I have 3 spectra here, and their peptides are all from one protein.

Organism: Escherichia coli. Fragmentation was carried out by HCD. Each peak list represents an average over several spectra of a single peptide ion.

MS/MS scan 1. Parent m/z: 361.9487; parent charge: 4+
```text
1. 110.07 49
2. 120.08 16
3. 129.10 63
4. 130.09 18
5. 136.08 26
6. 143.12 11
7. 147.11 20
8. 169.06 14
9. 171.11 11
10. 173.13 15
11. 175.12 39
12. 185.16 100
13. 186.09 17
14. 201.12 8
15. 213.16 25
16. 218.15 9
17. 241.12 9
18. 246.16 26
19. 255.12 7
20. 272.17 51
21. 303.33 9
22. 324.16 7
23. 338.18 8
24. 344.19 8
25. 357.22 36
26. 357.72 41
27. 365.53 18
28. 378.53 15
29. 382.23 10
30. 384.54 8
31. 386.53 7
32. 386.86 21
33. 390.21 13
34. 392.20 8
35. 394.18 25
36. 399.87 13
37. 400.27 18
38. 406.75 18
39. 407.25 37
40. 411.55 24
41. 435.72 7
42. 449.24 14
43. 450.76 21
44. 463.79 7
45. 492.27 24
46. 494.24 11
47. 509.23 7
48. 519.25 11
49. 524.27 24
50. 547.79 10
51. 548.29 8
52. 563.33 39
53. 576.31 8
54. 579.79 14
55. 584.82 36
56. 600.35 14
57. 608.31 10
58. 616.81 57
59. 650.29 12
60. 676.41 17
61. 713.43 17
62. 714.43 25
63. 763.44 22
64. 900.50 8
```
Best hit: VLGQM(+15.99)HSLYKPR
P(correct): 0.99
Annotation: 185.16 a2; 616.81 y10^2; 272.17 y2; 110.07 imm(H); 563.33 y4; 175.12 y1; 584.82 y10-CH4SO^2; 136.08 imm(Y); 213.16 b2; 492.27 y8-CH4SO^2; 411.55 y10^3; 524.27 y8^2; 763.44 y6; 450.76 y7^2; 400.27 y3; 676.41 y5; 186.09 internal GQ; 173.13 internal SL-CO; 449.24 y11^3; 579.79 y9-NH3^2; 171.11 internal LG; 143.12 internal LG-CO; 608.31 y10-NH3^2; 382.23 y6^2; 338.18 internal HSL; 201.12 internal SL; 900.50 y7

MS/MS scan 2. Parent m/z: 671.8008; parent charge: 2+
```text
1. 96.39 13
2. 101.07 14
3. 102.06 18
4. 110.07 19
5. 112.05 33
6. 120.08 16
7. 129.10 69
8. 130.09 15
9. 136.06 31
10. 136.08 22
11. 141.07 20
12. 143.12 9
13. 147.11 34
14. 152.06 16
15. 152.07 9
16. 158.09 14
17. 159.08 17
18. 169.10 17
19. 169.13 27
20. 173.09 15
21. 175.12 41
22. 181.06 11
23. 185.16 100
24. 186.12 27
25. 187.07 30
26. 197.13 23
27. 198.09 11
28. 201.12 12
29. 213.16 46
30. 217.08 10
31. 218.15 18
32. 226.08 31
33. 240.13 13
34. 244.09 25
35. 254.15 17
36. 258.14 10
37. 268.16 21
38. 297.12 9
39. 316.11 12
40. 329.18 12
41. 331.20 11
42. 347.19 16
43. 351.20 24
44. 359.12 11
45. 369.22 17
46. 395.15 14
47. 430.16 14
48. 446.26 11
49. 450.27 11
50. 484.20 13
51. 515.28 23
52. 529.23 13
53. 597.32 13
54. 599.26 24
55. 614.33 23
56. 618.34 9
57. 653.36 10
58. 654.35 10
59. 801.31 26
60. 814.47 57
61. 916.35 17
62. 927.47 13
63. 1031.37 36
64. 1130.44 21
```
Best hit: VIVN(+0.98)DSDTC(+57.02)YR
P(correct): 0.99
Annotation: 185.16 a2; 213.16 b2; 175.12 y1; 1031.37 y8; 801.31 y6; 599.26 y4; 136.08 imm(Y); 1130.44 y9; 916.35 y7; 158.09 y1-NH3

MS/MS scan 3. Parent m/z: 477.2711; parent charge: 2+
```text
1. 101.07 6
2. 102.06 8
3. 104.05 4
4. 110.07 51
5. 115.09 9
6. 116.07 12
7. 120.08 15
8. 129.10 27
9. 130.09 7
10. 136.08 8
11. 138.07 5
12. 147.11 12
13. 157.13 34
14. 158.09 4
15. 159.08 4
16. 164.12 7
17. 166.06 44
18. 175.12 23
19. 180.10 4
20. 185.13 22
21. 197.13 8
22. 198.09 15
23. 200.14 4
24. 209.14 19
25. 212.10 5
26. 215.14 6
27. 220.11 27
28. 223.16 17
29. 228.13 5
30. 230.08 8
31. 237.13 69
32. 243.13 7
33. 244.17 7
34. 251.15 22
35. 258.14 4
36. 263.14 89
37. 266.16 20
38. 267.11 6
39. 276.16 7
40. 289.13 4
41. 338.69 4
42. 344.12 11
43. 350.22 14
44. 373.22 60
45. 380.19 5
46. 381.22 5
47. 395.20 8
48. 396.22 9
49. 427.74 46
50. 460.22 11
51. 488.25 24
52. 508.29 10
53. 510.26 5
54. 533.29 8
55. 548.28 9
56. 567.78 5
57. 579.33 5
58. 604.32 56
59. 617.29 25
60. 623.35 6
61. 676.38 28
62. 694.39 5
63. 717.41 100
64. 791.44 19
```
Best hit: VHLANIMR
P(correct): 0.99
Annotation: 717.41 y6; 237.13 b2; 604.32 y5; 110.07 imm(H); 427.74 y7^2; 175.12 y1; 209.14 a2; 350.22 b3; 533.29 y4; 289.13 y2-NH3; 104.05 imm(M); 158.09 y1-NH3

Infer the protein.
Bifunctional (p)ppGpp synthase/hydrolase SpoT (spoT, P0AG24).

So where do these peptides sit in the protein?
VIVNDSDTCYR (265-275), VLGQMHSLYKPR (276-287), VHLANIMR (679-686).

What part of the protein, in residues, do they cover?
31 of 702 residues, which is 4%.